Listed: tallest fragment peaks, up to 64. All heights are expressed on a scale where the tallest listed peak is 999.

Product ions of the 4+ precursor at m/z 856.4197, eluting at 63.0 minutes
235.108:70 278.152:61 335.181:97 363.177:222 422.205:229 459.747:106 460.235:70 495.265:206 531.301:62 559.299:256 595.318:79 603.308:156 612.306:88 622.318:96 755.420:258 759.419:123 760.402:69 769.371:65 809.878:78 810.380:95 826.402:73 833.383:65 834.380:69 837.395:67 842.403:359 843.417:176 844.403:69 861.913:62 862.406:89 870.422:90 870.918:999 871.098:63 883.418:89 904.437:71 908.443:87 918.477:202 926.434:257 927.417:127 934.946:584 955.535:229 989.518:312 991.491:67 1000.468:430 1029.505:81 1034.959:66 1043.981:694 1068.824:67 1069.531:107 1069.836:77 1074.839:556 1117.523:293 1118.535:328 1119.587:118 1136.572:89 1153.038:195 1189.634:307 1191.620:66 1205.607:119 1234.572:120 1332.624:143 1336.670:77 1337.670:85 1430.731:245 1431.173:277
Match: TVPGAHPVPVYAFSMQGPTYREEASQTVGSMK - 0.90
PTMs: none | Formula: C151H232N40O47S2 | Mass error: +1.8 ppm | Bonds covered: 14 of 31 | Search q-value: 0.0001
Ion assignments:
mz,ion
870.918,y16²⁺
1043.981,y19²⁺
934.946,y17²⁺
1074.839,y30³⁺
1000.468,y18²⁺
842.403,y15²⁺
1189.634,b12
1117.523,y20²⁺
926.434,y17-NH3²⁺
559.299,int. PGAHPV
422.205,y4
955.535,b10
363.177,int. PGAH
1153.038,y21²⁺
1332.624,y24²⁺
759.419,b8
1234.572,y22²⁺
622.318,y6
870.422,b17²⁺
862.406,y16-NH3²⁺
908.443,y9
595.318,b12²⁺
235.108,int. YA
1034.959,y19-H2O²⁺
833.383,y15-H2O²⁺
861.913,b17-NH3²⁺
278.152,y2

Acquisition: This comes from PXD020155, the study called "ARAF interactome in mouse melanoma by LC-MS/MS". Sampled organism(s): Mus musculus. Experimental condition: strain: NRAS-mutated mouse melanoma cells; material: cultured melanoma cells; medium: HAM F-12 with 10% fetal bovine serum; extract: anti-ARAF immunoprecipitation, on-bead tryptic digest. Digestion was done with trypsin. MS2 spectra: HCD, acquired on Q Exactive HF-X.